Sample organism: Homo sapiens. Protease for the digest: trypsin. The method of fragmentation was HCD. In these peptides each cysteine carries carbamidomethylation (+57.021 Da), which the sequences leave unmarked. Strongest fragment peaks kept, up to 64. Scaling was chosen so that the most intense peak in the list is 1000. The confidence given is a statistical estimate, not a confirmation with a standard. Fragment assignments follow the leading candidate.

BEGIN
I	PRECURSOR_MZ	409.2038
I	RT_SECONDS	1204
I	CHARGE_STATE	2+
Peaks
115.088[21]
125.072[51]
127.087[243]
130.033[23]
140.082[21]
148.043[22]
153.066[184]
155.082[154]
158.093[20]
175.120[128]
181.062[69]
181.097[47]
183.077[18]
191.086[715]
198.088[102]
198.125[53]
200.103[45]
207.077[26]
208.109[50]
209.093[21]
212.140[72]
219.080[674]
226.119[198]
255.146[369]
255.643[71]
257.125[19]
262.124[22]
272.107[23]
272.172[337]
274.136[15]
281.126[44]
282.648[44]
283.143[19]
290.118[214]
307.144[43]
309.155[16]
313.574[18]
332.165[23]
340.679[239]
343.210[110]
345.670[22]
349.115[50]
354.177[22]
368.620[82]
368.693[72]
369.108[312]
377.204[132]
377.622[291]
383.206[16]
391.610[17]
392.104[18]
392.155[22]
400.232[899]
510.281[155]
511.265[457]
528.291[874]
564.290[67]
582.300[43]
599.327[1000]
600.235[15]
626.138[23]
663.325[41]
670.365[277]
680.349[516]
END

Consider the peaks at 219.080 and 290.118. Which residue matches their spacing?
Measured gap 71.038 versus residue mass 71.037: a match to alanine (A).

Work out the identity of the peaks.
155.082 b2-CH4SO, 158.093 y1-NH3, 175.120 y1, 191.086 a2, 200.103 int(AQ), 219.080 b2, 226.119 b3-CH4SO, 255.146 y2-NH3, 257.125 int(AQG), 262.124 a3, 272.107 b3-H2O, 272.172 y2, 290.118 b3, 343.210 y3, 354.177 b4-CH4SO, 377.204 precursor-CH4SO++, 383.206 y4-NH3, 400.232 y4, 511.265 y5-NH3, 528.291 y5, 582.300 y6-NH3, 599.327 y6, 670.365 y7

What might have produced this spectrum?
  M[+15.9949]AAQGAPR (99%)

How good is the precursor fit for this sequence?
By calculation the m/z is 409.2029, which means an error of +2.2 ppm.

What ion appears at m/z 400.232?
m/z 400.232 corresponds to y4, i.e. the last 4 residues (GAPR), charge 1+.